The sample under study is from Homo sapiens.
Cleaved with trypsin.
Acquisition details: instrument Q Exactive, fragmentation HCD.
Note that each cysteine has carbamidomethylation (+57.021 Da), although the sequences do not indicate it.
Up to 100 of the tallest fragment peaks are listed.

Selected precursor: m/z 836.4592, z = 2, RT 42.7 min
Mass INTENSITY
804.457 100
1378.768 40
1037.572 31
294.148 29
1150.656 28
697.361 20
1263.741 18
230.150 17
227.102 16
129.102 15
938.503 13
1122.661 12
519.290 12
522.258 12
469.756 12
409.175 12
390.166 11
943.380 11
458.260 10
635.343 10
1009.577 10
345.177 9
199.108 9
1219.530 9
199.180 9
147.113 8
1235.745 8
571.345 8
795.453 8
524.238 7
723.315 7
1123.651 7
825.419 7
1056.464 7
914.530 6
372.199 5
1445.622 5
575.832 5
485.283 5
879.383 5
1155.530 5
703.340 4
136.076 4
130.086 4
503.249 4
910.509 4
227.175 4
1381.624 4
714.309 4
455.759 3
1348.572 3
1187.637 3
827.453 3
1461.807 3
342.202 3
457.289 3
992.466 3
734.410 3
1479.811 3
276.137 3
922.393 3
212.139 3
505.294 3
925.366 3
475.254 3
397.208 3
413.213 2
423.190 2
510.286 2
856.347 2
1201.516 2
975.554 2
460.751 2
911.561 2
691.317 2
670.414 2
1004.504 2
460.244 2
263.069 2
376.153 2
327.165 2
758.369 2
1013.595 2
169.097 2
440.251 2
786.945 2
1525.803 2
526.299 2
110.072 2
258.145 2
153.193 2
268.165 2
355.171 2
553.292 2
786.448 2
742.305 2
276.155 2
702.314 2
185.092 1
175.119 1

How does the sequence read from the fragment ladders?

From precursor m/z 836.4592 and charge 2+, the neutral mass comes to 1670.904 Da.

From the C-terminus, the y series, with water plus one proton (19.018) as its origin:
y1 147.113: +128.095 = K
y2 294.148: +147.035 = M(+15.99)
y3 409.175: +115.027 = D
y4 522.258: +113.083 = L/I
y5 635.343: +113.085 = L/I
y6 734.410: +99.067 = V
y8 975.554: +241.144 = a gap consistent with L/I + Q
y10 1187.637: +212.083 = a gap consistent with D + P
Delta (MH+ - last y): 484.27 = a gap that this step does not resolve

The b series is read from the N-terminus and starts from a proton (1.007):
b? 372.199: +371.192 = a gap that this step does not resolve
b? 485.283: +113.084 = L/I
b? 697.361: +212.078 = a gap consistent with D + P
b? 825.419: +128.058 = Q
b? 938.503: +113.084 = L/I
b? 1037.572: +99.069 = V
b? 1150.656: +113.084 = L/I
b? 1263.741: +113.085 = L/I
b? 1378.768: +115.027 = D
b? 1525.803: +147.035 = M(+15.99)
Difference between MH+ less water and the last b ion: 128.10 = K

Reading, N- to C-terminus: [371.192 Da]L[212.078 Da]QLVLLDM[Oxidation]K (unresolved stretches are given as masses). Leu and Ile weigh the same, so both are written L.

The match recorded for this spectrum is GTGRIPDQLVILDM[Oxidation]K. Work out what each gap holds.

- GTGR: calculated 371.192, observed 371.192
- PD: calculated 212.080, observed 212.078
Calculated mass 1670.903 Da; observed 1670.904 Da.

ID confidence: confident
Fragment assignments: 804.46: parent-64^2+, 1378.77: b13, 1037.57: b10, 294.15: y2, 1150.66: b11, 697.36: b7, 1263.74: b12, 230.15: y2-64, 129.10: y1-18, 938.50: b9, 1122.66: a11, 519.29: b10^2+, 522.26: y4, 469.76: b9^2+, 409.18: y3, 458.26: y4-64, 635.34: y5, 1009.58: a10, 345.18: y3-64, 199.18: internal IL-28, 147.11: y1, 1235.75: a12, 571.35: y5-64, 825.42: b8, 372.20: b4, 575.83: b11^2+, 485.28: b5, 130.09: y1-17, 910.51: a9, 227.18: internal IL, 1187.64: y10, 827.45: parent-18^2+, 1461.81: b14-64, 342.20: internal ILD, 457.29: a5, 734.41: y6, 276.14: y2-18, 413.21: b8^2+, 510.29: b10-18^2+, 975.55: y8, 460.75: b9-18^2+, 911.56: y8-64, 670.41: y6-64, 263.07: internal DM[Oxidation], 376.15: internal LDM[Oxidation], 1525.80: b14, 355.17: b4-17